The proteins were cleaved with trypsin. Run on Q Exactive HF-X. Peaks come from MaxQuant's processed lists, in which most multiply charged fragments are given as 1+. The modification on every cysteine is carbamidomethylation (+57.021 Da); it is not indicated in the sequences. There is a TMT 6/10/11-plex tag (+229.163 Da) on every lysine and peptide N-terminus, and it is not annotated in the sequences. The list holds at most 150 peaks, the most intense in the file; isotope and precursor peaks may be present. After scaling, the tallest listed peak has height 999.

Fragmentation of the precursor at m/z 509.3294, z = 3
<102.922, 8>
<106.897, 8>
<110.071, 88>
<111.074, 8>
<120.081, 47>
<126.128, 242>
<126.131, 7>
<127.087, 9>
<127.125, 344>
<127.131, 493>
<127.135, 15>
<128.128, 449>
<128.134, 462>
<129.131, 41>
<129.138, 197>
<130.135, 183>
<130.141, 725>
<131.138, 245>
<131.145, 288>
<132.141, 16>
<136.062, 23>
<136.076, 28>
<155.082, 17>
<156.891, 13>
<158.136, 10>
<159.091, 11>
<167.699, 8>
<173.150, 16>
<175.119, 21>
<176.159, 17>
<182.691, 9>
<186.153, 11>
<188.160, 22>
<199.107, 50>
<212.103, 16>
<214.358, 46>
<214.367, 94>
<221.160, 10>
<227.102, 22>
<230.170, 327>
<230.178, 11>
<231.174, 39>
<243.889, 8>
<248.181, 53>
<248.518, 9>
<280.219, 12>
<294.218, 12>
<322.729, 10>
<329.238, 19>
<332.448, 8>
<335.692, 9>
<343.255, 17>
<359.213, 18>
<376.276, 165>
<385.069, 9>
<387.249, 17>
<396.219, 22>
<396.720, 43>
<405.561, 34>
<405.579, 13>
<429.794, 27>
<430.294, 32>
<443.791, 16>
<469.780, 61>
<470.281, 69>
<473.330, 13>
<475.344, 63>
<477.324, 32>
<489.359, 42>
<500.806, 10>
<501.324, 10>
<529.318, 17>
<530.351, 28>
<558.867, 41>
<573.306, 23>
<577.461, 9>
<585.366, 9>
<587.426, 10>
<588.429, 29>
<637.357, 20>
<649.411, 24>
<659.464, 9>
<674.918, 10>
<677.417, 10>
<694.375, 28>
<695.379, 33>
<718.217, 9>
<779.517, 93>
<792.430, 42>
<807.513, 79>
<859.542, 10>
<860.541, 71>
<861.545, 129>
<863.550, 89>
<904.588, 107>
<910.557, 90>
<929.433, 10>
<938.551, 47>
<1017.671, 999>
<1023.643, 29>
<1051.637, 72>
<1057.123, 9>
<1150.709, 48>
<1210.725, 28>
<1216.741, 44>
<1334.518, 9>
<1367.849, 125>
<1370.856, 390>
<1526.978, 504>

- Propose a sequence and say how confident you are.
  KGYMIVK
Est. probability: 0.95
Alternatives: none

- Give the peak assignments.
  376.276: y_1+, 475.344: y_2+, 588.429: y_3+, 470.281: y_6++, 587.426: b_1+, 294.218: b_1++, 322.729: b_2++, 807.513: b_3+, 938.551: b_4+, 469.780: b_4++, 1051.637: b_5+, 1150.709: b_6+, 779.517: a_3+, 910.557: a_4+, 1023.643: a_5+, 136.076: imm. Y, 230.170: tag ion, 126.128: reporter ion, 126.131: reporter ion, 127.125: reporter ion, 127.131: reporter ion, 127.135: reporter ion, 128.128: reporter ion, 128.134: reporter ion, 129.131: reporter ion, 129.138: reporter ion, 130.135: reporter ion, 130.141: reporter ion, 131.138: reporter ion, 131.145: reporter ion, 132.141: reporter ion 13C, 231.174: tag ion 13C